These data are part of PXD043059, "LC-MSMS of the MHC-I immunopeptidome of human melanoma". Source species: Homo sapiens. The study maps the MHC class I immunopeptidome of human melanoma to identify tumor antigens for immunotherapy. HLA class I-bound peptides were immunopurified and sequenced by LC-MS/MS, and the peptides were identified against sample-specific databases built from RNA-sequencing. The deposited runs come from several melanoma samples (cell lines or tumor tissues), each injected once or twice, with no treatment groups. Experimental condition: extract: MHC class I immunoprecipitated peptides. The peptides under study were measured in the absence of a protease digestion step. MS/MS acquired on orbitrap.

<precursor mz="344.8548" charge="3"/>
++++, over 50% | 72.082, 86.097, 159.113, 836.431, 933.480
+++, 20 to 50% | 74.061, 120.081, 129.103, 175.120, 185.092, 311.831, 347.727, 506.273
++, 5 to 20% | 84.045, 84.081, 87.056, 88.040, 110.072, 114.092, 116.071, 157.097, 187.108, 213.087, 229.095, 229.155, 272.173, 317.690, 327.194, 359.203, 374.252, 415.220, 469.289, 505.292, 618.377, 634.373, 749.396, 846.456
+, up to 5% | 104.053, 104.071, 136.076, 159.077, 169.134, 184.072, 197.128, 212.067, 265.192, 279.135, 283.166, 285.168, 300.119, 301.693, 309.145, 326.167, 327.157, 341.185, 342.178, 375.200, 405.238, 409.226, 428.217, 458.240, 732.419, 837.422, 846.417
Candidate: VPSDKFSPR
How sure: near certain, 99%
Mods: none; Elemental formula: C46H73N13O14; Mass error: +2.5 ppm; Cleavages seen: 8 of 8; Protein match: Centrosomal protein of 170 kDa (CEP170, Q5SW79); Position in protein: 1192-1200; Stretches of unproven order: none
Ions assigned: imm V at 72.082, imm K-NH3 at 84.081, imm D at 88.040, imm F at 120.081, internal PS-CO at 157.097, a2 at 169.134, y1 at 175.120, internal PS at 185.092, b2 at 197.128, y2 at 272.173, internal PSD at 300.119, y8+++ at 311.831, y5++ at 317.690, y3-NH3 at 342.178, y3 at 359.203, y6++ at 375.200, internal PSDK at 428.217, y8-H2O++ at 458.240, y4 at 506.273, y5 at 634.373, y6 at 749.396, y7 at 836.431, y8 at 933.480